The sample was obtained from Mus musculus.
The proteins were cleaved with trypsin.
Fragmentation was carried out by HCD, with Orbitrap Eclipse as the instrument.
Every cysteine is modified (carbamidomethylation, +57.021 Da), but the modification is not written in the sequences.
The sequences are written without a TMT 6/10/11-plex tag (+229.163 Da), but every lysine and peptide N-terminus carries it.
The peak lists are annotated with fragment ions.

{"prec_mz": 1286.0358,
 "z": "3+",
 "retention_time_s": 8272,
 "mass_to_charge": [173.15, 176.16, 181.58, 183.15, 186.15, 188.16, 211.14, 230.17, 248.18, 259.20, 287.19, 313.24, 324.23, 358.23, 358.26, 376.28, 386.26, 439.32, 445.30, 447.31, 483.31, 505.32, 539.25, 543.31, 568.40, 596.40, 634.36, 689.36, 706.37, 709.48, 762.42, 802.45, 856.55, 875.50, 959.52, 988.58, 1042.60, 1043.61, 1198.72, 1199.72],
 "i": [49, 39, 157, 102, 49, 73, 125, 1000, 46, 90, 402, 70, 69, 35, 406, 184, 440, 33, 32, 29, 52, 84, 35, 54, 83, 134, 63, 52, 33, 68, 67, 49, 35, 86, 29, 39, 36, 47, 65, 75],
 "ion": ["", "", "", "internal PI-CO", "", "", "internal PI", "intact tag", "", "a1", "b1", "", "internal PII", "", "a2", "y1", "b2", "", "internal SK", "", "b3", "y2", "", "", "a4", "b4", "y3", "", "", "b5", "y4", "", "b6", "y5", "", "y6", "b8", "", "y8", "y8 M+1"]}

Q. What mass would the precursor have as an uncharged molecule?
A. 3855.086 Da [(m/z − 1.00728) × 3].

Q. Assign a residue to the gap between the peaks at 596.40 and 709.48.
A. The gap comes to 113.08. The residue that fits is leucine or isoleucine (L/I), residue mass 113.08.

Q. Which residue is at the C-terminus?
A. Lysine, symbol K.

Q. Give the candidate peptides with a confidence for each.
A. GVPIIFADELDDSKPPPSSSM(ox)PLILQEEK
ID confidence: firm

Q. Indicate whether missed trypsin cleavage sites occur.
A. No missed sites.

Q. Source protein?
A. Dystroglycan 1 (Dag1, Q62165), residues 793 to 821.

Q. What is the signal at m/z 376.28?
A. For m/z 376.28, the assignment is y1: the last residue (K), charge 1+.